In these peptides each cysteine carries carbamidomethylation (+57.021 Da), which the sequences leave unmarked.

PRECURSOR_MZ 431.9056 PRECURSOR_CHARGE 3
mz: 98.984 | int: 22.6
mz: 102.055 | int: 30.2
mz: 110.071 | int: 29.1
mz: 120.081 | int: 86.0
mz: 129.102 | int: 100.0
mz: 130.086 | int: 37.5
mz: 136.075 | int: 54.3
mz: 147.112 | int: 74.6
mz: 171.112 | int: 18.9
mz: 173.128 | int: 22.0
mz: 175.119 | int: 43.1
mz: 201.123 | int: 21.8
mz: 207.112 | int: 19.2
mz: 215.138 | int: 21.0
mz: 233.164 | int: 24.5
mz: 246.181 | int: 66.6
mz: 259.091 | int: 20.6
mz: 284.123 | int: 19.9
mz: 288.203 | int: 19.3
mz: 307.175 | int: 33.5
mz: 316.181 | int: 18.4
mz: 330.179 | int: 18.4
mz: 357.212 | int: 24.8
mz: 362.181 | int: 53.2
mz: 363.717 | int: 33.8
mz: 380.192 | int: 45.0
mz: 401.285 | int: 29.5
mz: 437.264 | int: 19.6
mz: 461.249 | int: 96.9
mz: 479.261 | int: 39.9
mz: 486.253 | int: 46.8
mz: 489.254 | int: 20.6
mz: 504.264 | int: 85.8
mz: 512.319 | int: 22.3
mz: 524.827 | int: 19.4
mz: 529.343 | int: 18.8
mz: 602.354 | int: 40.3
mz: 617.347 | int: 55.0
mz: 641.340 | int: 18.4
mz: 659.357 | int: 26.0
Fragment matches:
129.102 y1-H2O
461.249 b4-H2O
504.264 y4
147.112 y1
246.181 y2
617.347 y5
362.181 b3-H2O
486.253 y4-H2O
380.192 b3
479.261 b4
130.086 y1-NH3
102.055 a1
110.071 immonium H
357.212 y3-H2O
215.138 a2
259.091 int EE
330.179 b6-H2O++
Proposed peptides:
1) ELHVPTLEEVK (0.99)
Elemental formula: C58H96N14O19
Calculated monoisotopic mass: 1292.6976 Da
Error: -2.0 ppm
Intensity explained: 56%
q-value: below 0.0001
Protein match: Peptidase S1 domain-containing protein (A0A7M7HGU3)
Measured neutral mass: 1292.695 Da
Residues the ladder does not order: E1-H3, P5-T6

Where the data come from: Organism(s): Nasonia vitripennis. Proteins were proteolysed with trypsin. Acquisition was done on Q Exactive HF.